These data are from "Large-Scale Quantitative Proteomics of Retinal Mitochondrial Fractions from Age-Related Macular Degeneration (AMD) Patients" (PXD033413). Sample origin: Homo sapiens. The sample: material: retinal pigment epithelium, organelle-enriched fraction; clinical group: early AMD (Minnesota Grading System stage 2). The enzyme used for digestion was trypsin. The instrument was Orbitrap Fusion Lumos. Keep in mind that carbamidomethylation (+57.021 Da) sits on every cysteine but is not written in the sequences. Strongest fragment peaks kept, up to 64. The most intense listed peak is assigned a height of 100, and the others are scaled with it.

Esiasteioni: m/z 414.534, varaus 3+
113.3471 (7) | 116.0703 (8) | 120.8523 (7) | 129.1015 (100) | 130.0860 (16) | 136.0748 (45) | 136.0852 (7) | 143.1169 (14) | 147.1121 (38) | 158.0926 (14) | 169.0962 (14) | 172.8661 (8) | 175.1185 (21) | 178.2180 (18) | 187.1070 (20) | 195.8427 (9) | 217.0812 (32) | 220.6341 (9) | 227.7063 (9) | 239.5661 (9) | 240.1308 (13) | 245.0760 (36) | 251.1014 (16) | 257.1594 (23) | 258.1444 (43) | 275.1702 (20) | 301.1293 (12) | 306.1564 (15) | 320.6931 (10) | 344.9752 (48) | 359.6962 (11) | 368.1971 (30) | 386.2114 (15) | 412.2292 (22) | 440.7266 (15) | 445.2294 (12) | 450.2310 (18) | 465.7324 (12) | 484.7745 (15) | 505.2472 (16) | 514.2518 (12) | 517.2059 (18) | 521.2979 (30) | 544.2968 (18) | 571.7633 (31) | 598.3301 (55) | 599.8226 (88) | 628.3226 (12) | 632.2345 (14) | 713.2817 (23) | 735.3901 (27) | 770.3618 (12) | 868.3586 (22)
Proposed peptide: VDEYHSVHQK (99%)
PTMs: none | Molecular formula: C54H80N16O18 | Calculated monoisotopic mass: 1240.5836 Da | Share of listed intensity explained: 47% | Source protein: BBSome complex member BBS2 (BBS2, Q9BXC9) | Residues: 600-609 | Observed mass: 1240.580 Da | Stretches of unproven order: E3-Y4, S6-V7
Peak labels:
113.3471 (7) (?) | 116.0703 (8) (?) | 120.8523 (7) (?) | 129.1015 (100) (y1-18) | 130.0860 (16) (y1-17) | 136.0748 (45) (Y immonium) | 136.0852 (7) (?) | 143.1169 (14) (?) | 147.1121 (38) (y1) | 158.0926 (14) (?) | 169.0962 (14) (?) | 172.8661 (8) (?) | 175.1185 (21) (?) | 178.2180 (18) (?) | 187.1070 (20) (a2) | 195.8427 (9) (?) | 217.0812 (32) (?) | 220.6341 (9) (?) | 227.7063 (9) (?) | 239.5661 (9) (?) | 240.1308 (13) (?) | 245.0760 (36) (?) | 251.1014 (16) (?) | 257.1594 (23) (y2-18) | 258.1444 (43) (y2-17) | 275.1702 (20) (y2) | 301.1293 (12) (?) | 306.1564 (15) (?) | 320.6931 (10) (?) | 344.9752 (48) (?) | 359.6962 (11) (?) | 368.1971 (30) (y6^2+) | 386.2114 (15) (?) | 412.2292 (22) (y3) | 440.7266 (15) (y7-18^2+) | 445.2294 (12) (?) | 450.2310 (18) (?) | 465.7324 (12) (?) | 484.7745 (15) (?) | 505.2472 (16) (y8-18^2+) | 514.2518 (12) (y8^2+) | 517.2059 (18) (int EYHS) | 521.2979 (30) (?) | 544.2968 (18) (?) | 571.7633 (31) (y9^2+) | 598.3301 (55) (y5) | 599.8226 (88) (?) | 628.3226 (12) (?) | 632.2345 (14) (?) | 713.2817 (23) (b6-18) | 735.3901 (27) (y6) | 770.3618 (12) (?) | 868.3586 (22) (?)